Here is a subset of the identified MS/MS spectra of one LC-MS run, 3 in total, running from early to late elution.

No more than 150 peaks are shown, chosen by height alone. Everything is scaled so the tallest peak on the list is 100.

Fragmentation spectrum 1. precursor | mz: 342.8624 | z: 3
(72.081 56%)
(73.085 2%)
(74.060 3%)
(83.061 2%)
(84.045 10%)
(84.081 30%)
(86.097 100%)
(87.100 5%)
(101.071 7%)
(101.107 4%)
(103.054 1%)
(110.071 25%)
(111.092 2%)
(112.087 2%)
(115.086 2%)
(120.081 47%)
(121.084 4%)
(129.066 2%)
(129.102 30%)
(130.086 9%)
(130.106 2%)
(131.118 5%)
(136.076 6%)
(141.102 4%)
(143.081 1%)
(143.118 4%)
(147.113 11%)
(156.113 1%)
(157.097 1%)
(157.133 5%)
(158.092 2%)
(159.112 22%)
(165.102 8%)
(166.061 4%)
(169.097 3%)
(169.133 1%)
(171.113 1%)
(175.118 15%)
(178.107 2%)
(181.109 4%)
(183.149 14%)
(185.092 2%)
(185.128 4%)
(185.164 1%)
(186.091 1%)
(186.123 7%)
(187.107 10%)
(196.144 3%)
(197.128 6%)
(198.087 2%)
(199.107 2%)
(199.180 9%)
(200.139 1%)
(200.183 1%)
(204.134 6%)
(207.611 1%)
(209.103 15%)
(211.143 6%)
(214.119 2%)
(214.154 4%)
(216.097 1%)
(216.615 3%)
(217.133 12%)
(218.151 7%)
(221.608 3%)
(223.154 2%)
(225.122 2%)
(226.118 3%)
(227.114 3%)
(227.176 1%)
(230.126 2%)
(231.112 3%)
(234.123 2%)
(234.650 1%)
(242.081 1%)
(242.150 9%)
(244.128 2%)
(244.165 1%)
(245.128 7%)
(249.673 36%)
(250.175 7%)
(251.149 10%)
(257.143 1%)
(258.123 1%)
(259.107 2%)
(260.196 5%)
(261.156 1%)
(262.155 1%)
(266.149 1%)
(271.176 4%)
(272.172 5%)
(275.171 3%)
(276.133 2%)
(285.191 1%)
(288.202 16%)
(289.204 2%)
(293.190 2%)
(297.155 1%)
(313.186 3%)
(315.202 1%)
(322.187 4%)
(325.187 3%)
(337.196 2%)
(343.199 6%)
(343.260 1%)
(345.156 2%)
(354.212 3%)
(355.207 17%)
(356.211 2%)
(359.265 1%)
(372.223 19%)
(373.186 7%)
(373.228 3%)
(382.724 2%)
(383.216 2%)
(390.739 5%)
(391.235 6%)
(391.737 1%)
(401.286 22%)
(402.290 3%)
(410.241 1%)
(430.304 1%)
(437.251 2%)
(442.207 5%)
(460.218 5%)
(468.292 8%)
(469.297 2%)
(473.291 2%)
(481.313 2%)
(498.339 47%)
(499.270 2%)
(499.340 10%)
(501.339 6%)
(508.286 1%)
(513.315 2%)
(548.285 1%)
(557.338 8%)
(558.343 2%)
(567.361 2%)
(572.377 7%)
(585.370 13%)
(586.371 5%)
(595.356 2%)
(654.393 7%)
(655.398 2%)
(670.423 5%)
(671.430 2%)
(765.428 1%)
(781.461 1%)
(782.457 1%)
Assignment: PFQSVIHAK
Match confidence: fairly high, 90%
Annotation: 147.113 (y1); 74.060 (y1++); 218.151 (y2); 355.207 (y3); 178.107 (y3++); 468.292 (y4); 234.650 (y4++); 567.361 (y5); 654.393 (y6); 245.128 (b2); 373.186 (b3); 460.218 (b4); 129.102 (y1-H2O); 130.086 (y1-NH3); 200.139 (y2-H2O); 337.196 (y3-H2O); 765.428 (y7-NH3); 382.724 (y7-H2O++); 383.216 (y7-NH3++); 227.114 (b2-H2O); 442.207 (b4-H2O); 217.133 (a2); 322.187 (int IHA); 437.251 (int SVIH); 72.081 (imm V); 84.045 (imm Q-NH3); 84.081 (imm K-NH3); 86.097 (imm L/I); 101.071 (imm Q); 101.107 (imm K); 110.071 (imm H); 120.081 (imm F); 73.085 (imm V isotope); 87.100 (imm L/I isotope); 121.084 (imm F isotope); 130.106 (y1-H2O isotope); 356.211 (y3 isotope); 469.297 (y4 isotope); 655.398 (y6 isotope)

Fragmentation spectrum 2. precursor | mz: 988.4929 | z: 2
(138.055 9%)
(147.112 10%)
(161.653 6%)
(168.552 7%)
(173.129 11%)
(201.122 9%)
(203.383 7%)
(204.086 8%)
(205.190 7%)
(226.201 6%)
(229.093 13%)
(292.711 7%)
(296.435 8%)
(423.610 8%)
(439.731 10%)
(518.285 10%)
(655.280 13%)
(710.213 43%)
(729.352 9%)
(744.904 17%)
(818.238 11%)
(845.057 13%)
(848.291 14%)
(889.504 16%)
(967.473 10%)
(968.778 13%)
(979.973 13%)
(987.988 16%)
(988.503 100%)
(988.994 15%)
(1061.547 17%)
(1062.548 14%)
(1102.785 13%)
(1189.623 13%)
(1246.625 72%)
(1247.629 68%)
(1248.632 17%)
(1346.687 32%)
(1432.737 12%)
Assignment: TVNNNSVGGAGDSGKVEELK selected as M+1
Match confidence: fairly high, 90%
Annotation: 147.112 (y1); 518.285 (y4); 889.504 (y8); 1061.547 (y10); 1189.623 (y12); 1246.625 (y13); 1432.737 (y15); 201.122 (b2); 729.352 (b7); 173.129 (a2); 987.988 (prec++); 1062.548 (y10 isotope); 1247.629 (y13 isotope); 1248.632 (y13 2nd isotope)

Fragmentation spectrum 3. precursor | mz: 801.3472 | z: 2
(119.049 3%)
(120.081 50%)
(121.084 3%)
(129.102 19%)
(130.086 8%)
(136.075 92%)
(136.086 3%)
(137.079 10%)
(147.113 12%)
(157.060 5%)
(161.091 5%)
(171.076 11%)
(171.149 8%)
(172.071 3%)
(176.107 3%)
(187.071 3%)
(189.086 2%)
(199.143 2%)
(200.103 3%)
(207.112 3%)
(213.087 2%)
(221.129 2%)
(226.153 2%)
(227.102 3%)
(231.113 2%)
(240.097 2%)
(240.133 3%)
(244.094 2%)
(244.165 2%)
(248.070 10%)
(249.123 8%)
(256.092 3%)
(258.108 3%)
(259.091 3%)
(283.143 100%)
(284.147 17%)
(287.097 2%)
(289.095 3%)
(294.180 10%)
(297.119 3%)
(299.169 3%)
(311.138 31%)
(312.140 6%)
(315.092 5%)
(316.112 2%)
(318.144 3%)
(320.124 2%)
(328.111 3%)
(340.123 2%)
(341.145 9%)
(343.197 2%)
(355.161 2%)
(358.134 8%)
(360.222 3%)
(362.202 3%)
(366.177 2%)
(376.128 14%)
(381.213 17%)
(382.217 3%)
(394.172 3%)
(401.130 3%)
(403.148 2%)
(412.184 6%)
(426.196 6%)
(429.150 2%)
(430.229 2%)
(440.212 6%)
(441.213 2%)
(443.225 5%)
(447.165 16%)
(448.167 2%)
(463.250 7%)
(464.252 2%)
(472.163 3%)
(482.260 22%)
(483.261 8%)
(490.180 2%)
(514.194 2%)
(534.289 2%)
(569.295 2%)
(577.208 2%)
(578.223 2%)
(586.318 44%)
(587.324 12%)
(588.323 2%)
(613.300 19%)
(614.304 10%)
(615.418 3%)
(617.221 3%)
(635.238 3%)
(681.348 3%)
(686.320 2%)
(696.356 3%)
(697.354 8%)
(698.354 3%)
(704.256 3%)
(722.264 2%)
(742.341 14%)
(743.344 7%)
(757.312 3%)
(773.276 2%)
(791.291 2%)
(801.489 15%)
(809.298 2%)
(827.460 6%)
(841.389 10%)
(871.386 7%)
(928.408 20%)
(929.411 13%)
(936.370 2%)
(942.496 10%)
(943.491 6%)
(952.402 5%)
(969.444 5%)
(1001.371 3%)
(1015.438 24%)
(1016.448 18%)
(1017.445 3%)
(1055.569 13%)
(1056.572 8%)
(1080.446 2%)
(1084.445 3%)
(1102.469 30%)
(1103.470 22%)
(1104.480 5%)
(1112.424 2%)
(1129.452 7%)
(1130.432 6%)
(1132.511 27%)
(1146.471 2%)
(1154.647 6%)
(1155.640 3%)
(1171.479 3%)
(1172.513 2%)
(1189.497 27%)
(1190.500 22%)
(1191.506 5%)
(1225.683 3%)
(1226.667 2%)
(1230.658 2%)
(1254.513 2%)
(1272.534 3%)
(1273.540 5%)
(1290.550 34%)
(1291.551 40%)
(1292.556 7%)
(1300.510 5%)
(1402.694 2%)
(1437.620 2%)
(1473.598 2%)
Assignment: YFTSSSGEEMTSFK selected as M+1
Match confidence: high, 99%
Annotation: 147.113 (y1); 294.180 (y2); 381.213 (y3); 482.260 (y4); 613.300 (y5); 742.341 (y6); 871.386 (y7); 928.408 (y8); 1015.438 (y9); 1102.469 (y10); 1189.497 (y11); 1290.550 (y12); 1437.620 (y13); 311.138 (b2); 412.184 (b3); 129.102 (y1-H2O); 130.086 (y1-NH3); 464.252 (y4-H2O); 1272.534 (y12-H2O); 394.172 (b3-H2O); 283.143 (a2); 161.091 (int TS-CO); 171.076 (int TS-H2O); 187.071 (int GE); 189.086 (int TS); 221.129 (int FT-CO); 231.113 (int FT-H2O); 249.123 (int FT); 259.091 (int EE); 316.112 (int GEE); 320.124 (int MTS); 403.148 (int SGEE); 120.081 (imm F); 136.075 (imm Y); 121.084 (imm F isotope); 137.079 (imm Y isotope); 284.147 (a2 isotope); 312.140 (b2 isotope); 382.217 (y3 isotope); 483.261 (y4 isotope); 614.304 (y5 isotope); 743.344 (y6 isotope); 929.411 (y8 isotope); 1016.448 (y9 isotope); 1017.445 (y9 2nd isotope); 1103.470 (y10 isotope); 1104.480 (y10 2nd isotope); 1190.500 (y11 isotope); 1191.506 (y11 2nd isotope); 1273.540 (y12-H2O isotope); 1291.551 (y12 isotope); 1292.556 (y12 2nd isotope)

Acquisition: The sample was sourced from Mytilus edulis. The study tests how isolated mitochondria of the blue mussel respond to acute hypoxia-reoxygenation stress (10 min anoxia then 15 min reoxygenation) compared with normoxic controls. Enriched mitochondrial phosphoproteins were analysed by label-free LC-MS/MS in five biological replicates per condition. Experimental condition: material: digestive gland mitochondria; extract: phosphoprotein enrichment; treatment: hypoxia-reoxygenation (10 min anoxia, 15 min reoxygenation). The protease here was trypsin. Instrument: Q Exactive.